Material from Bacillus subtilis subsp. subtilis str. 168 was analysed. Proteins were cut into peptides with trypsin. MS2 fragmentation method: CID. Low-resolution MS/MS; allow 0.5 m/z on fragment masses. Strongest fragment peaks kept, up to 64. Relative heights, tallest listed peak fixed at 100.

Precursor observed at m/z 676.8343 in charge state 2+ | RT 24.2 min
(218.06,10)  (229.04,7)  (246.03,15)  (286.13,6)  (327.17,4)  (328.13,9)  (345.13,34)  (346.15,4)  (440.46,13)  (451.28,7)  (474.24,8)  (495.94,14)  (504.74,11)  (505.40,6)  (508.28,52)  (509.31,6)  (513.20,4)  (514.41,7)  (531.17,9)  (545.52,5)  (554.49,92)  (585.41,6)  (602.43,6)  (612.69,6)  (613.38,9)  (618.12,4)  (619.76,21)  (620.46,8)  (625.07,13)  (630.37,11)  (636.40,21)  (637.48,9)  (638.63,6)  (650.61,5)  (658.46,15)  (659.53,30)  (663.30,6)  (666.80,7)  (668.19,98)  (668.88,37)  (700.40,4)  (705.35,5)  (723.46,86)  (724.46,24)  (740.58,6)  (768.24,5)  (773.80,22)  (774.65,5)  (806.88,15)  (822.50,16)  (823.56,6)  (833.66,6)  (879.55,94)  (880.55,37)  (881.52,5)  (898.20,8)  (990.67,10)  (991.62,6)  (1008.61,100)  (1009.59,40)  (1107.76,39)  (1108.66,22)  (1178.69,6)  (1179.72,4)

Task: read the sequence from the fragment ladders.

The neutral mass is 1351.654 Da for the 2+ precursor at m/z 676.8343.

y ions: C-terminus first, starting mass water plus a proton (19.018):
y 451.28: +432.26 = an unresolved gap
y 508.28: +57.00 = G
y 636.40: +128.12 = K/Q
y 723.46: +87.06 = S
y 822.50: +99.04 = V
y 879.55: +57.05 = G
y 1008.61: +129.06 = E
y 1107.76: +99.15 = V
Whole peptide (MH+) minus the last y ion: 244.90 = tentatively M + N, order unknown

b fragments, read from the N-terminus, starting with one proton (1.007):
b2 246.03: +245.02 = tentatively M + N, order unknown
b3 345.13: +99.10 = V
b4 474.24: +129.11 = E
b5 531.17: +56.93 = G
b6 630.37: +99.20 = V
b 1178.69: +548.32 = an unresolved gap
The last b ion falls 155.96 short of MH+ minus water, which corresponds to R

b 1178.69 plus y 451.28 differs from the neutral mass plus two protons by 276.30 = tentatively E + F, or E + M(+15.99), or L/I + Y, order unknown

Partial sequence: (245.02 Da)VEGVS(K/Q)G(276.30 Da)R.

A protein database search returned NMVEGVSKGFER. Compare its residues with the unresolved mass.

245.02 Da is NM, whose residues add up to 245.083.
276.30 Da is FE, whose residues add up to 276.111.
Its calculated mass is 1351.655 Da, and the precursor gives 1351.654.

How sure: secure
Marked peaks:
218.06 → a2
229.04 → b2-NH3
246.03 → b2
286.13 → y2-H2O
327.17 → b3-H2O
328.13 → b3-NH3
345.13 → b3
440.46 → y8 2+
451.28 → y3
474.24 → b4
495.94 → y9-H2O 2+
504.74 → y9 2+
508.28 → y4
509.31 → y4 13C
513.20 → b5-H2O
531.17 → b5
554.49 → y10 2+
602.43 → a6
613.38 → b6-NH3
619.76 → y11 2+
630.37 → b6
636.40 → y5
637.48 → y5 13C
668.19 → p-H2O 2+
700.40 → b7-NH3
705.35 → y6-H2O
723.46 → y6
724.46 → y6 13C
822.50 → y7
823.56 → y7 13C
879.55 → y8
880.55 → y8 13C
1008.61 → y9
1009.59 → y9 13C
1107.76 → y10
1108.66 → y10 13C
1178.69 → b11
1179.72 → b11 13C